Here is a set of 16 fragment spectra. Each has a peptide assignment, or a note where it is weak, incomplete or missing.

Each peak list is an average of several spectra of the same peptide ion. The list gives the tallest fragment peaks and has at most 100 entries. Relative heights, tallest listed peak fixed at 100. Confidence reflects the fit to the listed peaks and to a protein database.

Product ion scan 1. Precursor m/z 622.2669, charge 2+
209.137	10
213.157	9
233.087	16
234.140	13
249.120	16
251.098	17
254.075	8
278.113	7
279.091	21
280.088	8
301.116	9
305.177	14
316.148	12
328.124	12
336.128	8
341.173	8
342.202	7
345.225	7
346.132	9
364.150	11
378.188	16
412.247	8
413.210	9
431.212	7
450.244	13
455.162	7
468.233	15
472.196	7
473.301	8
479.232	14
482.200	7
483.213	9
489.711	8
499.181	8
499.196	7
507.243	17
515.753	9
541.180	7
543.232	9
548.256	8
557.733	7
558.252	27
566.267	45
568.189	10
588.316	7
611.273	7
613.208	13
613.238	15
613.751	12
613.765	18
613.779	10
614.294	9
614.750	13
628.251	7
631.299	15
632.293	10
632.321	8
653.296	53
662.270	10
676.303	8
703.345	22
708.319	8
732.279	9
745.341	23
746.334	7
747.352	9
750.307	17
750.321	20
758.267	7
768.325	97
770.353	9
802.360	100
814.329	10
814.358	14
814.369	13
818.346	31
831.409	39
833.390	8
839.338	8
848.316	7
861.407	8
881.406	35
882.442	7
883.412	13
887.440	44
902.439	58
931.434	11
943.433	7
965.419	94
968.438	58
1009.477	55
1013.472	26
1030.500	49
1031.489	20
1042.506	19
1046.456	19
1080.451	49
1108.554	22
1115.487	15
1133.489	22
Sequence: YDYGNYYASK [firm, 99%]
Modifications: none | Molecular formula: C58H74N12O19 | Intensity explained: 25% | Backbone bonds with an ion: 8 of 9 | Source protein: Beta-fructofuranosidase, cell wall isozyme (P49174)
Identified fragments:
y2	234.140
a2	251.098
b2	279.091
y3	305.177
y5++	316.148
y4	468.233
y8++	483.213
b4	499.181
b5	613.208
prec-H2O++	613.238
prec-NH3++	613.751
y5	631.299
y5 isotope	632.293
y6	745.341
y6 isotope	746.334
b6-H2O	758.267
y7	802.360
y8	965.419
y9	1080.451

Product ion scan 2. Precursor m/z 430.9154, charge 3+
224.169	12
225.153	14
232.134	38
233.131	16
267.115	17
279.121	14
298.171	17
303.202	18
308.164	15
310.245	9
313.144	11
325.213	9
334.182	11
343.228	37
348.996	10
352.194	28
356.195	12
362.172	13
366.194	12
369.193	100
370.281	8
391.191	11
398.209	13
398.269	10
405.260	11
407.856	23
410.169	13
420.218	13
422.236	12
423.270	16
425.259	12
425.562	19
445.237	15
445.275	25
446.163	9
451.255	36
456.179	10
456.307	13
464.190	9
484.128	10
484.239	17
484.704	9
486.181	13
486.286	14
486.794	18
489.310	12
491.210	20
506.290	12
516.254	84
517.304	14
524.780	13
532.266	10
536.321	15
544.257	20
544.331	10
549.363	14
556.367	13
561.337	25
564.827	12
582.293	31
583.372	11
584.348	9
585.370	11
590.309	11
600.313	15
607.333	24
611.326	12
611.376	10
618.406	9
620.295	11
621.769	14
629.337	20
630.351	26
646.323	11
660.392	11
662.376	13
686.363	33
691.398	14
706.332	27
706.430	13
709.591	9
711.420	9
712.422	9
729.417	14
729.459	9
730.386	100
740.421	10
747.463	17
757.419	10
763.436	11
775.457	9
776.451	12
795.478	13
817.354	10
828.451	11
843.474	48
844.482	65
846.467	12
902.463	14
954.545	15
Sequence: YGVKLTLFHGR [firm, 99%]
Modifications: none | Molecular formula: C61H95N17O14 | Intensity explained: 32% | Backbone bonds with an ion: 7 of 10 | Source protein: Phosphoenolpyruvate carboxylase 1 (PEP1, P04711)
Identified fragments:
y2	232.134
internal KLT-H2O	325.213
internal KLT	343.228
y3	369.193
internal LFH	398.209
internal GVKL	398.269
y7++	422.236
internal KLTL	456.307
y8++	486.286
y4	516.254
b5	561.337
y5	629.337
b6	662.376
y6	730.386
a7	747.463
b7	775.457
y7	843.474
y8-NH3	954.545

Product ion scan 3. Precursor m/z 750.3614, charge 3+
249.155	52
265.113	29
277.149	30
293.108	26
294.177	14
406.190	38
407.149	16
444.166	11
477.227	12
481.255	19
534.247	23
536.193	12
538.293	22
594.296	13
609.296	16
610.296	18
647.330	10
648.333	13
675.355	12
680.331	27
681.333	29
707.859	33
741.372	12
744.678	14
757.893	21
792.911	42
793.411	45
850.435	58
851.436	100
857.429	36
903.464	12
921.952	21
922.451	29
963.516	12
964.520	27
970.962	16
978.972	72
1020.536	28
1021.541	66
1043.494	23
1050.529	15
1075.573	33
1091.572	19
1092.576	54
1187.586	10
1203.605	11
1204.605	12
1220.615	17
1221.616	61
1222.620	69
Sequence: YENEEAVGVAHFVEHMLFK [firm, 99%]
Modifications: none | Molecular formula: C103H149N25O30S | Intensity explained: 38% | Backbone bonds with an ion: 12 of 18
Identified fragments:
a2	265.113
y2-NH3	277.149
b2	293.108
y2	294.177
b3	407.149
internal NEEA	444.166
b4	536.193
y4	538.293
y9++	594.296
y5	675.355
y12++	707.859
prec-NH3+++	744.678
y14++	792.911
y14++ isotope	793.411
y15++	857.429
y7	903.464
y16++	921.952
y16++ isotope	922.451
y17++	978.972
y18++	1043.494
y8	1050.529
y9	1187.586

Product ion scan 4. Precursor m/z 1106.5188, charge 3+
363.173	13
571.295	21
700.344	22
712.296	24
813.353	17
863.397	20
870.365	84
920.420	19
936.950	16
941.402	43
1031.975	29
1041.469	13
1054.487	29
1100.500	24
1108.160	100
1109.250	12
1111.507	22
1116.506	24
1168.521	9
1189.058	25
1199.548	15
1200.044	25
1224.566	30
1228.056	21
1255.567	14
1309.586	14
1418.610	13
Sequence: TVLEQEYGPYHPDTLGVYSNLAGTYDAMGR [good, 90%]
Modifications: none | Molecular formula: C147H217N37O49S | Intensity explained: 73% | Backbone bonds with an ion: 13 of 29
Identified fragments:
y3	363.173
b5	571.295
b6	700.344
y6	712.296
y7	813.353
b7	863.397
y8	870.365
b8	920.420
y9	941.402
b18++	1031.975
y10	1054.487
prec-H2O+++	1100.500
y11	1168.521
b21++	1189.058
y22++	1199.548
y22++ isotope	1200.044
b22++	1224.566
y23++	1228.056
y12	1255.567
y24++	1309.586
y13	1418.610

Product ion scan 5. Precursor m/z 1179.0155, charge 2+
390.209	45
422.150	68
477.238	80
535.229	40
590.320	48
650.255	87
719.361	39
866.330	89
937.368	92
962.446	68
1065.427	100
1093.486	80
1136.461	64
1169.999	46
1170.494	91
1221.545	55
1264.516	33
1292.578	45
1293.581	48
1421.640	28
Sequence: YEELDSEAQAQMNEELSGWK [firm, 99%]
Modifications: none | Molecular formula: C100H149N25O39S | Intensity explained: 98% | Backbone bonds with an ion: 13 of 19
Identified fragments:
y3	390.209
b3	422.150
y4	477.238
b4	535.229
y5	590.320
b5	650.255
y6	719.361
b7	866.330
b8	937.368
y8	962.446
b9	1065.427
y9	1093.486
b10	1136.461
prec-H2O++	1169.999
prec-NH3++	1170.494
y10	1221.545
b11	1264.516
y11	1292.578
y11 isotope	1293.581

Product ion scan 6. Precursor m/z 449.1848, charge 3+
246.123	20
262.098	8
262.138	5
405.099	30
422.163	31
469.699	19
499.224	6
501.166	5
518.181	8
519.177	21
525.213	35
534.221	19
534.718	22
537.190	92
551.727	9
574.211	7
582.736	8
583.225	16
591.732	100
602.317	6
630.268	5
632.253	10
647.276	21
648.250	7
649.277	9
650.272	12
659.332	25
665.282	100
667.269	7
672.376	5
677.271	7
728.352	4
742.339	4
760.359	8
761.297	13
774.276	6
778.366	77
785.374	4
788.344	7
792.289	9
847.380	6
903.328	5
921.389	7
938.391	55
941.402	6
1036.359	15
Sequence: YDEC[Carbamidomethyl]IKDC[Carbamidomethyl]DK [firm, 99%]
Modifications: carbamidomethylation on C4 and carbamidomethylation on C8 | Molecular formula: C54H84N14O22S2 | Intensity explained: 75% | Backbone bonds with an ion: 8 of 9
Identified fragments:
y2	262.138
internal DEC[Carbamidomethyl]	405.099
y3	422.163
y7++	469.699
internal DEC[Carbamidomethyl]I	518.181
y4-H2O	519.177
y8-H2O++	525.213
y8++	534.221
y8++ isotope	534.718
y4	537.190
y9-H2O++	582.736
y9-NH3++	583.225
y9++	591.732
y5-H2O	647.276
y5-NH3	648.250
y5	665.282
y6-H2O	760.359
y6	778.366
y7	938.391

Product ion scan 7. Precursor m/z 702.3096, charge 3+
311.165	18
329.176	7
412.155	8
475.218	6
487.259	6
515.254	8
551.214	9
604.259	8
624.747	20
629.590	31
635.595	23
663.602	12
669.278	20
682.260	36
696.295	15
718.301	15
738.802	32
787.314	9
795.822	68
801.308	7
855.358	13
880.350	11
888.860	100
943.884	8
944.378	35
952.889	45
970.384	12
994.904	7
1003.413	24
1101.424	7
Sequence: VTQWNLDFMDHNEQGDR [firm, 99%]
Modifications: none | Molecular formula: C89H129N27O31S | Intensity explained: 91% | Backbone bonds with an ion: 13 of 16
Identified fragments:
b3-H2O	311.165
b3	329.176
y4	475.218
a4	487.259
b4	515.254
y9++	551.214
y5	604.259
y10++	624.747
y15+++	635.595
y16+++	669.278
y11++	682.260
prec-H2O+++	696.295
y6	718.301
y12++	738.802
y13-NH3++	787.314
y13++	795.822
y7	855.358
y14-NH3++	880.350
y14++	888.860
y15-H2O++	943.884
y15-NH3++	944.378
y15++	952.889
y8	970.384
y16-NH3++	994.904
y16++	1003.413
y9	1101.424

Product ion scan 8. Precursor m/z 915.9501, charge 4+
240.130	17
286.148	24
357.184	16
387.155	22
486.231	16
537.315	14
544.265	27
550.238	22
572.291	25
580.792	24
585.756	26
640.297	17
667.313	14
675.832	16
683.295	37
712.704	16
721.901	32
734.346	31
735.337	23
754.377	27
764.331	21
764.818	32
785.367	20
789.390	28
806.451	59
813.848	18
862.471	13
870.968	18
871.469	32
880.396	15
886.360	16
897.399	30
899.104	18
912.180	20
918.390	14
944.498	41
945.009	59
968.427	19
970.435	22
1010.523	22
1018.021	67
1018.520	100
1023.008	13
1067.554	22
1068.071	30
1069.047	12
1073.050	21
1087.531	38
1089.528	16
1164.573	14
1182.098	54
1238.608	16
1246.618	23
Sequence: VWAETFYAMAENNVM[Oxidation]FEGILLKPSMVTPGAEAK [good, 90%]
Modifications: oxidation on M15 | Molecular formula: C166H254N38O49S3 | Intensity explained: 53% | Backbone bonds with an ion: 13 of 32
Identified fragments:
b2	286.148
b3	357.184
internal WAE	387.155
b4	486.231
y11++	544.265
y6	572.291
b6	734.346
b6 isotope	735.337
y8-H2O	754.377
y16++	806.451
y17-NH3++	862.471
y17++	870.968
y17++ isotope	871.469
b7	897.399
y18++	944.498
y18++ isotope	945.009
b8	968.427
y19++	1018.021
y19++ isotope	1018.520
y20++	1067.554
y20++ isotope	1068.071
y11	1087.531

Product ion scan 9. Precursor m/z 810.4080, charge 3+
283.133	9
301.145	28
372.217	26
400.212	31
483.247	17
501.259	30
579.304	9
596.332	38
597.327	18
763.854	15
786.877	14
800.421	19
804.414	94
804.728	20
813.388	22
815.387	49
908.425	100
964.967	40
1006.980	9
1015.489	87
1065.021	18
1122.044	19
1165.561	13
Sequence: VSNVTIWGN[Deamidated]HSTTQVPDFLNAK [fair, 65%] or VSNVTIWGNHSTTQ[Deamidated]VPDFLNAK [speculative, 25%]
Source protein: Malate dehydrogenase [NADP], chloroplastic (P15719)
Identified fragments under the best match:
b3-H2O	283.133
b3	301.145
a4	372.217
b4	400.212
b5-H2O	483.247
b5	501.259
b6-H2O	596.332
b6-H2O isotope	597.327
b14++	763.854
y14++	786.877
b7	800.421
y7	804.414
prec-NH3+++	804.728
b15++	813.388
y15++	815.387
y16++	908.425
y17++	964.967
y18-NH3++	1006.980
y18++	1015.489
y19++	1065.021
y20++	1122.044
y21++	1165.561

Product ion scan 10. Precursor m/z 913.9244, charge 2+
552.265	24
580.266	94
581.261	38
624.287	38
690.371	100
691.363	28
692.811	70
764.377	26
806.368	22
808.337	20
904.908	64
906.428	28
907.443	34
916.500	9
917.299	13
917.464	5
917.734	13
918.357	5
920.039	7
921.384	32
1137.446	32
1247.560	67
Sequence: VLDDHPEDTDHHLQR [good, 90%]
Modifications: none | Molecular formula: C76H115N25O28 | Intensity explained: 83% | Backbone bonds with an ion: 5 of 14
Identified fragments:
a5	552.265
b5	580.266
b5 isotope	581.261
y10++	624.287
y5	690.371
y5 isotope	691.363
y11++	692.811
b7	806.368
prec-H2O++	904.908
y7	906.428
b8	921.384
b10	1137.446
y10	1247.560

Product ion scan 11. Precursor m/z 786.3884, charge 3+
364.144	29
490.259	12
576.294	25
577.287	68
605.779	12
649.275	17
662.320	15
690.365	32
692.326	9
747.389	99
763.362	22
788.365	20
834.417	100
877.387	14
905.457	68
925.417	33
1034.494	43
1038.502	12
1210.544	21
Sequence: YEAVIDAYLDGLEASGLSDLSR [firm, 99%]
Modifications: none | Molecular formula: C103H161N25O38 | Intensity explained: 83% | Backbone bonds with an ion: 12 of 21
Identified fragments:
b3	364.144
y4	490.259
b5	576.294
y5	577.287
y6	690.365
y7	747.389
y8	834.417
y9	905.457
b8	925.417
y10	1034.494
b9	1038.502
b11	1210.544

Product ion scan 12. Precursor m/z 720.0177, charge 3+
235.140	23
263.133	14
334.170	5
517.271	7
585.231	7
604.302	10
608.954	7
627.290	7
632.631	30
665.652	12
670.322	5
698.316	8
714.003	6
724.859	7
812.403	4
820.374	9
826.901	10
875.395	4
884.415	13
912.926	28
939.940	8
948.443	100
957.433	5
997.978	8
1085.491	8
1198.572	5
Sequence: YVAGN[Deamidated]GFHIIGAHTDSPC[Carbamidomethyl]LK [firm, 99%]
Modifications: deamidation on N5 and carbamidomethylation on C18 | Molecular formula: C96H144N26O29S | Intensity explained: 88% | Backbone bonds with an ion: 12 of 19
Identified fragments:
a2	235.140
b2	263.133
b3	334.170
y4	517.271
y5	604.302
y17+++	608.954
y18+++	632.631
y19+++	665.652
prec-H2O+++	714.003
y13++	724.859
y7	820.374
y15++	826.901
y16++	884.415
y17++	912.926
y18++	948.443
y8	957.433
y19++	997.978
y10	1085.491
y11	1198.572

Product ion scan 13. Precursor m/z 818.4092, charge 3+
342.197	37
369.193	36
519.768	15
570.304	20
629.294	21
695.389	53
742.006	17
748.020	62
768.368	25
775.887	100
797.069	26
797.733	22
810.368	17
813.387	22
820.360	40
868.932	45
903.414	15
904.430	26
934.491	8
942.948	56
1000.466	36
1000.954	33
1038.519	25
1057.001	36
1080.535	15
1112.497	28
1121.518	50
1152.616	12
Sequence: VIELDM[Oxidation]WPNSTIDDINIVHGR [good, 85%]
Modifications: oxidation on M6 | Molecular formula: C107H169N29O35S | Intensity explained: 48% | Backbone bonds with an ion: 8 of 20
Identified fragments:
b3	342.197
y3	369.193
y9++	519.768
b5	570.304
y6	695.389
y14++	775.887
prec-CH4SO+++	797.069
y15++	868.932
b7	903.414
b8	1000.466
y9	1038.519
y19-NH3++	1112.497

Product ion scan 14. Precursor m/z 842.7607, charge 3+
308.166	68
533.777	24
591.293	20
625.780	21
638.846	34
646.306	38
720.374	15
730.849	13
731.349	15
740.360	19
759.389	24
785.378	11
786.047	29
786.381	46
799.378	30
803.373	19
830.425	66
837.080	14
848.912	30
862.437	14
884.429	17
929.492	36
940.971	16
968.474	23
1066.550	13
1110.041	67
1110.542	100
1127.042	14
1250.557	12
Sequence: VAHPWPDHFYPLHVALGAAGDGAK [good, 90%]
Modifications: none | Molecular formula: C119H168N32O30 | Intensity explained: 97% | Backbone bonds with an ion: 11 of 23
Identified fragments:
b3	308.166
y12++	533.777
b5	591.293
b10++	625.780
y14++	638.846
y8	646.306
y15++	720.374
b12++	730.849
b12++ isotope	731.349
y21+++	740.360
y9	759.389
y22+++	786.047
y22+++ isotope	786.381
b13++	799.378
b7	803.373
y10	830.425
prec-NH3+++	837.080
b14++	848.912
y17++	862.437
b15++	884.429
y11	929.492
b16++	940.971
y19++	968.474
y12	1066.550
y21++	1110.041
y21++ isotope	1110.542
b10	1250.557

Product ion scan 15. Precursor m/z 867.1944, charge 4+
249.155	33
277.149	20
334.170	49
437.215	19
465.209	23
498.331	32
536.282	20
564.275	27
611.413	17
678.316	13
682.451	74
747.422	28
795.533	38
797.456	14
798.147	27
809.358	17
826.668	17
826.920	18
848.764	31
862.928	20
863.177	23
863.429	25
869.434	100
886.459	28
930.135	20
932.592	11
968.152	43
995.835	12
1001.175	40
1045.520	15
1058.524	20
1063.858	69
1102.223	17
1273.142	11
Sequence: YLGMVNMIGTHFEENHVATGFANHLAIPILR [good, 90%]
Modifications: none | Molecular formula: C157H241N43O42S2 | Intensity explained: 77% | Backbone bonds with an ion: 13 of 30
Identified fragments:
a2	249.155
b2	277.149
b3	334.170
a4	437.215
b4	465.209
y4	498.331
a5	536.282
b5	564.275
y5	611.413
b6	678.316
y6	682.451
y14++	747.422
y7	795.533
y29++++	798.147
b7	809.358
y23+++	848.764
prec-NH3++++	862.928
prec-NH3++++ isotope	863.177
prec-NH3++++ 2nd isotope	863.429
y24+++	886.459
y25+++	930.135
y8	932.592
y26+++	968.152
y27+++	1001.175
y29+++	1063.858

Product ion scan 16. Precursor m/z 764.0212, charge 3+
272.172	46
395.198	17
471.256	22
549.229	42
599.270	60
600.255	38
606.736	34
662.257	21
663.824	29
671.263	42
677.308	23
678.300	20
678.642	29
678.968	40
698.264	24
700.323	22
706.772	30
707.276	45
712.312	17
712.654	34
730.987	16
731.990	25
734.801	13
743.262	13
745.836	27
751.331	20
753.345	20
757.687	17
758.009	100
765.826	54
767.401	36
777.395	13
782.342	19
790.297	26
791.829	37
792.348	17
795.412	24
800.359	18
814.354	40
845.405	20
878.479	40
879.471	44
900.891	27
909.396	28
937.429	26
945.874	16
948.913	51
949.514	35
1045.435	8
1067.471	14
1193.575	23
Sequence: VGTHNGSFHC[Carbamidomethyl]DEALGC[Carbamidomethyl]FLIR [good, 90%]
Modifications: carbamidomethylation on C10 and carbamidomethylation on C16 | Molecular formula: C98H148N30O30S2 | Intensity explained: 49% | Backbone bonds with an ion: 11 of 19
Identified fragments:
b4	395.198
b10++	549.229
b11++	606.736
b12-H2O++	662.257
b12++	671.263
y11++	677.308
y17+++	678.300
y17+++ isotope	678.642
y17+++ 2nd isotope	678.968
b13-NH3++	698.264
b13++	706.772
b13++ isotope	707.276
y19+++	730.987
y12++	745.836
prec-H2O+++	758.009
b8-H2O	782.342
b15++	791.829
b8	800.359
y7	878.479
y7 isotope	879.471
y8	949.514
y18++	1067.471
y10	1193.575

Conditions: The sample was obtained from Zea mays. Method used for fragmentation: CID.